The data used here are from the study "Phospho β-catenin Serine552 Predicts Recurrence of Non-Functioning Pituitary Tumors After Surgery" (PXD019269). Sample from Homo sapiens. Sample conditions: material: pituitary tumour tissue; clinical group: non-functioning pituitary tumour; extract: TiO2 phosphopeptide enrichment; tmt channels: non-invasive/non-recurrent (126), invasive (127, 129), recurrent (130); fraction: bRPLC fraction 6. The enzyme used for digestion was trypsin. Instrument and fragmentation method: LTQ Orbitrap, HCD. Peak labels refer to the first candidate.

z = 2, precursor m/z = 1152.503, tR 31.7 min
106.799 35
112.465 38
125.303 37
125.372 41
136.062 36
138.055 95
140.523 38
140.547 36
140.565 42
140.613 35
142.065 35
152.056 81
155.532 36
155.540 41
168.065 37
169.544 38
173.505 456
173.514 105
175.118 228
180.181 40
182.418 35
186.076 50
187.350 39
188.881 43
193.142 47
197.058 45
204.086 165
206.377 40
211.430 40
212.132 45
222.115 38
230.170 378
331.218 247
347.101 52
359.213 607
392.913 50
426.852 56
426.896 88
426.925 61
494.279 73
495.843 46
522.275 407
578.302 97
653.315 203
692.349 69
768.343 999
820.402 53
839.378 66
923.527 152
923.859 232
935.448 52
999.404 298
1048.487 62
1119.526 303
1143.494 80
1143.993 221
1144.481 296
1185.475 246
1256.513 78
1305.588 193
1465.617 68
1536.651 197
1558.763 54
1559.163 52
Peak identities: y1 +R 175.12 | y4 +FQQ 578.30 | y5 +N 692.35 | y6 +Q 820.40 | y8 +NN 1048.49 | y9 +A 1119.53 | y11 +GE 1305.59 | y12 +C[Carbamidomethyl] 1465.62 | y13 +A 1536.65 | b1 +[TMT6plex]-E 359.21 | b2 +Y 522.28 | b3 +M 653.32 | b4 +D 768.34 | b5 +A 839.38 | b6 +C[Carbamidomethyl] 999.40 | b8 +GE 1185.48 | b9 +A 1256.51 | a1 331.22 | a2 494.28 | prec-H2O^2 1143.49 | prec-NH3^2 1143.99 | internal DAC[Carbamidomethyl] 347.10 | tag ion 230.17
Possible identities: {"[TMT6plex]-EYMDAC[Carbamidomethyl]GEANNQNFQQR": "99%"}
Theoretical neutral mass: 2302.9898 Da
Bond coverage: 12 of 16
From protein: Zinc finger CCHC domain-containing protein 8 (ZCCHC8, Q6NZY4)
Residues: 257-273
Organism: Homo sapiens